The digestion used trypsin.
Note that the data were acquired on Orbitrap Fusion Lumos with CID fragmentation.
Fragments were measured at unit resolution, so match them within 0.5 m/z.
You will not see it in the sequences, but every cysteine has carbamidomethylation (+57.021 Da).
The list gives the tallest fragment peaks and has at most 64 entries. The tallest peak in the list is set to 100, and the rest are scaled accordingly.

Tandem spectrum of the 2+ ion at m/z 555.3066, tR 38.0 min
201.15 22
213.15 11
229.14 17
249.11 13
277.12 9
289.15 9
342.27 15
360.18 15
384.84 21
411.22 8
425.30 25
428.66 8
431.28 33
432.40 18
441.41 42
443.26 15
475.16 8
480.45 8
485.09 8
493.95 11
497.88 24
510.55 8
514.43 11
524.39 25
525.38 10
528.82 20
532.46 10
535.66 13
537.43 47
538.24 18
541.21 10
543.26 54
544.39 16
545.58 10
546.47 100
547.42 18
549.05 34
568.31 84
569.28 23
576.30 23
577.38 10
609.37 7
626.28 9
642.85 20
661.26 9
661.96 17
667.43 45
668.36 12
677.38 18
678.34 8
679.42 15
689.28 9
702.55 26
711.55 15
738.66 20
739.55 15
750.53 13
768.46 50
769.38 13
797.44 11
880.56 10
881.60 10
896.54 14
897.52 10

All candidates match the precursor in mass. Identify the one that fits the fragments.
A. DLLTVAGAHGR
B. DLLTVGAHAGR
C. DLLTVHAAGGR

Option C.

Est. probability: 99%
Fragment annotation: {"y3": 289.15, "y4": 360.18, "y5": 431.28, "y6": 568.31, "y7": 667.43, "y8": 768.46, "y8^2": 384.84, "y9": 881.60, "y9^2": 441.41, "y10^2": 497.88, "b2": 229.14, "b3": 342.27, "b4": 443.26, "b6": 679.42, "b7": 750.53, "b8^2": 411.22, "b4-18": 425.30, "b5-18": 524.39, "a2": 201.15, "p-18^2": 546.47, "b5-18 isotope": 525.38, "y6 isotope": 569.28, "y7 isotope": 668.36, "y8 isotope": 769.38}